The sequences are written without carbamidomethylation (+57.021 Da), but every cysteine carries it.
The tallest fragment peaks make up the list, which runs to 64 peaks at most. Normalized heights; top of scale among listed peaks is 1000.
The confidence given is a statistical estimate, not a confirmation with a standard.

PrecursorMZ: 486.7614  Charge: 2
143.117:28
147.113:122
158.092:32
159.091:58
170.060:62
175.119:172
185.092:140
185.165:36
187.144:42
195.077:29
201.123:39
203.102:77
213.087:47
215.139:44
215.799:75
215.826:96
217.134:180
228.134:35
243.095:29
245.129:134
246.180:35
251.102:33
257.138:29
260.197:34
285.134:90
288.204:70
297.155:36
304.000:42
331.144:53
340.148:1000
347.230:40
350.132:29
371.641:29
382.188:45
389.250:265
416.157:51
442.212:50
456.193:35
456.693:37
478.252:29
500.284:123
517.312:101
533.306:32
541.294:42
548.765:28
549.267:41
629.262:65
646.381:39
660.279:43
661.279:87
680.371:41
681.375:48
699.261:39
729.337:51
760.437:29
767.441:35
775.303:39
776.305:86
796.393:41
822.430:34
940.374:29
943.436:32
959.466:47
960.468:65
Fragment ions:
mz,ion
147.113,y1
246.180,y2
347.230,y3
533.306,y4
646.381,y5
760.437,y6
213.087,b2
195.077,b2-H2O
185.092,a2
478.252,precursor-NH3++
159.091,W immonium
Match: DPNLWTVK
Certainty: 90%
Mods: none
Molecular formula: C45H69N11O13
Precursor mass error: +0.6 ppm
Share of listed intensity explained: 13%
Source protein: Transcription elongation factor SPT5 (SUPT5H, A0A3Q1MQ76)
Position in protein: 176-183
Protein's organism: Bos taurus
Measured neutral mass: 971.508 Da
Probable second peptide in the scan: DPFHYDYQTLR (3+), giving y1 175.119, y2 288.204, y3 389.250, y4 517.312, b5 660.279, y5 680.371, b6 775.303

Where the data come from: Species sampled: Bos taurus. Conditions of this sample: material: testes parenchyma. The digestion used trypsin. Note that the data were acquired on Q Exactive with HCD fragmentation.